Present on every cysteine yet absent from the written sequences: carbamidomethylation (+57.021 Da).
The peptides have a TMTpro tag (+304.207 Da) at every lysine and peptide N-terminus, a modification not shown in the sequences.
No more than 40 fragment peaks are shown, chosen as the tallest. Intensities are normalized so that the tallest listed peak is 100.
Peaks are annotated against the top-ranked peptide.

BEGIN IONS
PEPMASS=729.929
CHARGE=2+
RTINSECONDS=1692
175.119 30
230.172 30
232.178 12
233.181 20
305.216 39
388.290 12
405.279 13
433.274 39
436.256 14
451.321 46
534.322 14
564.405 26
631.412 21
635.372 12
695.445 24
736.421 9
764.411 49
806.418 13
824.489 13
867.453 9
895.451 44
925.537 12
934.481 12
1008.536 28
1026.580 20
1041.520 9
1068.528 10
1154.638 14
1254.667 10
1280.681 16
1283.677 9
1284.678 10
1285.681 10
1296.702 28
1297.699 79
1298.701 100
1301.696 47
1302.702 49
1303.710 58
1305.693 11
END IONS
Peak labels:
y_1: 451.321
y_2: 564.405
y_3: 695.445
y_4: 824.489
y_5: 925.537
y_6: 1026.580
b_1: 433.274
b_2: 534.322
b_3: 635.372
b_4: 764.411
b_5: 895.451
b_6: 1008.536
a_1: 405.279
a_4: 736.421
a_5: 867.453
cleaved tag: 305.216
Assignment: QTTEMLK [0.99]
Modifications: only the fixed ones
Bond coverage: 6 of 6
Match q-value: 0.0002
Protein: RanBP-type and C3HC4-type zinc finger-containing protein 1 (RBCK1, Q9BYM8)
Organism: Homo sapiens
Measured neutral mass: 1457.843 Da
Order not shown by the fragments: none

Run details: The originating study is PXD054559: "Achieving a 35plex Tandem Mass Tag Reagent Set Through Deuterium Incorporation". The sample derives from Homo sapiens. Conditions of this sample: material: cells. Proteolytic enzyme: trypsin. Fragmentation was carried out by HCD.